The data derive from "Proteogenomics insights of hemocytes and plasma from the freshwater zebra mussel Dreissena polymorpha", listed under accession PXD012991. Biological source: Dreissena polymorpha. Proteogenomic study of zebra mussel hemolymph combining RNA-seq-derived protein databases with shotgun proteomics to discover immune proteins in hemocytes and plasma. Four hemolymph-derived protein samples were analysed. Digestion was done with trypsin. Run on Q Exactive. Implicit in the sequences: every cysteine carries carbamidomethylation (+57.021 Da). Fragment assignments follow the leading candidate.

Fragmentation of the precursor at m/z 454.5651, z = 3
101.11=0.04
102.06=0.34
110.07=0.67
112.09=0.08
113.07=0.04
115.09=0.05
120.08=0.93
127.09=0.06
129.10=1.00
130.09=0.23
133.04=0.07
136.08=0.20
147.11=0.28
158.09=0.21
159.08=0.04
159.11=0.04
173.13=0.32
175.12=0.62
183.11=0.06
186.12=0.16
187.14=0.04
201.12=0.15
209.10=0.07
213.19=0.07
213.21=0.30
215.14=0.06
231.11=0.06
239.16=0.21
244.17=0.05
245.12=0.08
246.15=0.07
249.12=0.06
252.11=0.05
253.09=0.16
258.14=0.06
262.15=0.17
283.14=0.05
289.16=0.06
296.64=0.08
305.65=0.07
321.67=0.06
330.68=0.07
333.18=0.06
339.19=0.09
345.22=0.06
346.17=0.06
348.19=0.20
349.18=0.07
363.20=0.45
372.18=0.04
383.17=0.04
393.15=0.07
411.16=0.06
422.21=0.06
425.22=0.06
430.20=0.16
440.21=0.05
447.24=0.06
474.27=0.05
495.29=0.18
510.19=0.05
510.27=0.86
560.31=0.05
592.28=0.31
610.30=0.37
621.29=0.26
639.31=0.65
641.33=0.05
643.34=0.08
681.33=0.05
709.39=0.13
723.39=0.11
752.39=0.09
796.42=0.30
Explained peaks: 175.12 y1 | 262.15 y2 | 363.20 y3 | 510.27 y4 | 639.31 y5 | 752.39 y6 | 610.30 b6 | 305.65 b6^2 | 158.09 y1-NH3 | 245.12 y2-NH3 | 346.17 y3-NH3 | 621.29 y5-H2O | 183.11 b2-NH3 | 592.28 b6-H2O | 296.64 b6-H2O^2 | 101.11 a1 | 159.08 int(GT) | 187.14 int(TI-CO) | 209.10 int(AH) | 215.14 int(TI) | 231.11 int(FT-H2O) | 249.12 int(FT) | 253.09 int(HD) | 411.16 int(HDGT) | 102.06 Imm-E | 110.07 Imm-H | 112.09 Imm-R-NH3 | 120.08 Imm-F
Interpretation: KAHDGTIEFTSR - 99%
Modifications: none
Precursor error: -0.0 ppm
Share of listed intensity explained: 55%
Cleavages seen: 6 of 11
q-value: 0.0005
Species: Dreissena polymorpha
Neutral mass: 1360.673 Da